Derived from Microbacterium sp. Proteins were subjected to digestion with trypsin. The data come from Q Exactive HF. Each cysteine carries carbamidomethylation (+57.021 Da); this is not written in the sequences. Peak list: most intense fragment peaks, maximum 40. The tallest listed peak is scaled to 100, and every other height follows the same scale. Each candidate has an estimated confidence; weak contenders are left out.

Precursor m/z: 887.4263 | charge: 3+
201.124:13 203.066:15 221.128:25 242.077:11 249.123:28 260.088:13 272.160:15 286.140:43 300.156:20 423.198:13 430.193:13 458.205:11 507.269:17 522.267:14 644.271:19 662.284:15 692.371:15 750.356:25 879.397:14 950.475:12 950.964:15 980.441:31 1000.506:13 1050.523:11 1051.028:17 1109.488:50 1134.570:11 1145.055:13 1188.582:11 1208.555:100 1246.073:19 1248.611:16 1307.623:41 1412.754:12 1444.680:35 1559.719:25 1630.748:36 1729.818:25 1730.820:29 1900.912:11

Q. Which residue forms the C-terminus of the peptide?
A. Arginine, R.

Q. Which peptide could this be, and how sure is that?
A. VADSGMTVAVVADHVVETENEFNAR
Match probability: 99%

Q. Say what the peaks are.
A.
  1208.555 y10
  1109.488 y9
  286.140 b3
  1307.623 y11
  1630.748 y14
  1444.680 y12
  980.441 y8
  1730.820 y15 M+1
  750.356 y6
  1729.818 y15
  1559.719 y13
  644.271 b7-H2O
  507.269 y4
  1051.028 y19++ M+1
  203.066 int DS
  272.160 int TVA
  662.284 b7
  879.397 y7
  260.088 int DSG
  423.198 int VADH
  430.193 b5
  201.124 int TV
  950.475 y17++
  242.077 int DSG-H2O
  1050.523 y19++